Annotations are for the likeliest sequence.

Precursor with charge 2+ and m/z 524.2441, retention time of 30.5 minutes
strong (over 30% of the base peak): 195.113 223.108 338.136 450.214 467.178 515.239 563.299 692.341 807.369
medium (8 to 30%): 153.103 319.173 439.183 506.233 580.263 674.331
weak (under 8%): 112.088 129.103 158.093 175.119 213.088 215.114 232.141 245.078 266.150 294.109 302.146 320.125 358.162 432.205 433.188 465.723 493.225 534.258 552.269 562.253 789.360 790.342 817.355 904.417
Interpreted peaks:
175.119 → y1 +R
232.141 → y2 +G
319.173 → y3 +S
450.214 → y4 +M
563.299 → y5 +I
692.341 → y6 +E
807.369 → y7 +D
904.417 → y8 +P
158.093 → y1-NH3
215.114 → y2-NH3
302.146 → y3-NH3
432.205 → y4-H2O
433.188 → y4-NH3
674.331 → y6-H2O
789.360 → y7-H2O
790.342 → y7-NH3
223.108 → b2-H2O
338.136 → b3-H2O
467.178 → b4-H2O
580.263 → b5-H2O
515.239 → p-H2O^2+
213.088 → int PD
245.078 → int DE
358.162 → int DEI
112.088 → R-NH3 immonium
Candidate sequences:
1. (ac)-TPDEIMSGR	very strong
PTMs: acetylation on the N-terminus | Precursor mass error: +3.2 ppm | Source protein: Transcription factor ETV6 (ETV6, P41212) | Organism: Homo sapiens | Precursor neutral mass: 1046.474 Da | Order taken from the database: none

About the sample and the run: organism=Homo sapiens. Protease: trypsin. Fragment ions were generated by HCD.